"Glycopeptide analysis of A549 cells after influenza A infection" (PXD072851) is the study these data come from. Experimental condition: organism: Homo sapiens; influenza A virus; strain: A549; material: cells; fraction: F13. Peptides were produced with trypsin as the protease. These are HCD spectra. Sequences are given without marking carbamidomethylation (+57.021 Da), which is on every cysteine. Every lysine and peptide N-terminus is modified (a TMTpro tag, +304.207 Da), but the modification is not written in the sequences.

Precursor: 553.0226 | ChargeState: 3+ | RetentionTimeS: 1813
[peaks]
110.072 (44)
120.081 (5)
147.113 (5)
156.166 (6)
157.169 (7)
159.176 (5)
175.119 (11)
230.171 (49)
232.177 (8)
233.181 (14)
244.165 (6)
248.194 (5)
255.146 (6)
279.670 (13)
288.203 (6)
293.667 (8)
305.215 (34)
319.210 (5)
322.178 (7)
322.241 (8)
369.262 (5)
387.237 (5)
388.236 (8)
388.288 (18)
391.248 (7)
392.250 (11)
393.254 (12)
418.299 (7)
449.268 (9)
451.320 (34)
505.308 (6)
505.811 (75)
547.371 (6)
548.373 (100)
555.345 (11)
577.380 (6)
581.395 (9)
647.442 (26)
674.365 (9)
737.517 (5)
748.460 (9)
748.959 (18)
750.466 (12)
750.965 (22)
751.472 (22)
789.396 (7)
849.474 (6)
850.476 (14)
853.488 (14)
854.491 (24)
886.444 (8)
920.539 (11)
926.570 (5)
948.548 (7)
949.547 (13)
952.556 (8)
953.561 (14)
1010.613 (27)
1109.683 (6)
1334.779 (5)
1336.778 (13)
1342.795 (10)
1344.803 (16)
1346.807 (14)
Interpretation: KGTDVPK
Probability: 0.95
Modifications: only the fixed ones | Calculated mass: 1656.0392 Da | Intensity explained: 36% | Backbone bonds with an ion: 4 of 6 | Measured neutral mass: 1656.046 Da | Residues whose order the peaks leave open: G2-D4
Fragment ions:
- cleaved tag, 305.215
- b1^2+, 369.262
- y1, 451.320
- b4^2+, 505.811
- y2, 548.373
- b5^2+, 555.345
- y3, 647.442
- b1, 737.517
- y6, 920.539
- b4, 1010.613
- b5, 1109.683